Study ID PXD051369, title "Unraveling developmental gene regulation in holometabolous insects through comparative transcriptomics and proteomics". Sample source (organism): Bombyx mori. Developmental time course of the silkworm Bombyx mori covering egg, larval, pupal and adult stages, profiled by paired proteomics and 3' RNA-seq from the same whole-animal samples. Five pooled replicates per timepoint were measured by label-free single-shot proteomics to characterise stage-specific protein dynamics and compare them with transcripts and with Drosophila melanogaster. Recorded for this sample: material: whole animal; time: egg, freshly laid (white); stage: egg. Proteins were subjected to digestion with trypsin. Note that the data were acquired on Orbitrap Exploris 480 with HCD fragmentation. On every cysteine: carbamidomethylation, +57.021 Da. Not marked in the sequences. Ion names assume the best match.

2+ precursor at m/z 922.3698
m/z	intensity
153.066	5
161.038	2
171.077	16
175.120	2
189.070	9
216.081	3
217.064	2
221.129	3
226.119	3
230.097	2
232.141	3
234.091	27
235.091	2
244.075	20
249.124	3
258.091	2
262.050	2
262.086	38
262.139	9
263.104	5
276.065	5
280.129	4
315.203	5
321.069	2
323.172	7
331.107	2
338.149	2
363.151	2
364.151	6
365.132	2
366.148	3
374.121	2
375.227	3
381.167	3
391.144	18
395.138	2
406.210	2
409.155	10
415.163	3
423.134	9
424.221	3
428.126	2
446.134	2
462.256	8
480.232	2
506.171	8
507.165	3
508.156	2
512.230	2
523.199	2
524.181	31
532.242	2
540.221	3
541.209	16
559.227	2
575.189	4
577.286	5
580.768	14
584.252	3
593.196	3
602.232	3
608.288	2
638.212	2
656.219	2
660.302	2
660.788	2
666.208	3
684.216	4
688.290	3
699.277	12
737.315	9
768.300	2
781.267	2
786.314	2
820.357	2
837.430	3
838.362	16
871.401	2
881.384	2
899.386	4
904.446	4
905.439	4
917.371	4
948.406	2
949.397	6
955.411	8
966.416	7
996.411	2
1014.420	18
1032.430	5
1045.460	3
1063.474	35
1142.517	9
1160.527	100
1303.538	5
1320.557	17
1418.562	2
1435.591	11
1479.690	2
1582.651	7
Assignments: 262.139 y2, 375.227 y3, 462.256 y4, 577.286 y5, 737.315 y6, 838.362 y7, 966.416 y8, 1063.474 y9, 532.242 y9²⁺, 1160.527 y10, 580.768 y10²⁺, 1320.557 y11, 660.788 y11²⁺, 1435.591 y12, 1582.651 y13, 262.086 b2, 409.155 b3, 524.181 b4, 684.216 b5, 781.267 b6, 820.357 y7-H2O, 948.406 y8-H2O, 949.397 y8-NH3, 1045.460 y9-H2O, 1142.517 y10-H2O, 1303.538 y11-NH3, 1418.562 y12-NH3, 244.075 b2-H2O, 391.144 b3-H2O, 506.171 b4-H2O, 666.208 b5-H2O, 234.091 a2, 656.219 a5, 221.129 int(TF-CO), 226.119 int(PQ), 230.097 int(CP-CO), 249.124 int(TF), 258.091 int(CP), 263.104 int(FD), 276.065 int(DC), 323.172 int(PPQ), 364.151 int(TFD), 423.134 int(FDC), 424.221 int(PPQT), 584.252 int(PPQTC), 699.277 int(PPQTCD)
Ranked matches:
* CTFDCPPQTCDSLDK, 99%
Mods: only the fixed ones
Elemental formula: C74H114N20O29S3
Theoretical neutral mass: 1842.7223 Da
Precursor error: +1.5 ppm
Share of listed intensity explained: 72%
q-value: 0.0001
From protein: Zonadhesin-like (A0A8R2R4Q9)
Protein's organism: Bombyx mori
Measured neutral mass: 1842.725 Da
Order not fixed by the main ion series: C1-T2, D14-K15